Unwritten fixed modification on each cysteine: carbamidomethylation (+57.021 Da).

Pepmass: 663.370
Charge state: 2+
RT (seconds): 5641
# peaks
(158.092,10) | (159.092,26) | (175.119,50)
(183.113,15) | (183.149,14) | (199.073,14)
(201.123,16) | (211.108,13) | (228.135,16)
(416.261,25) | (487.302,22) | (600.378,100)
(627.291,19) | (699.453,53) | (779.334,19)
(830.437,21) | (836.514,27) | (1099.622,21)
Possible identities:
1. LNFDHVLAGALR (secure)
Chemical formula: C60H96N18O16; Intensity explained: 70%; Bonds covered: 7 of 11; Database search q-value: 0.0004; Source protein: Solute-binding protein family 5 domain-containing protein (THAPSDRAFT_bd938, B8LEL7); Precursor neutral mass: 1324.725 Da
Identified fragments: 600.378 = y6, 699.453 = y7, 175.119 = y1, 836.514 = y8, 416.261 = y4, 487.302 = y5, 627.291 = b5, 228.135 = b2, 211.108 = b2-NH3, 158.092 = y1-NH3

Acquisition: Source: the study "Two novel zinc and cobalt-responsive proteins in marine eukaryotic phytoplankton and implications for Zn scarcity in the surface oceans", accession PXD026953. Experimental condition: organism: Thalassiosira pseudonana; strain: CCMP1335; material: whole cells; treatment: cobalt added (no zinc); time: log phase; medium: EDTA-buffered trace metal seawater medium. The protease used was trypsin. Note that the instrument was Q Exactive.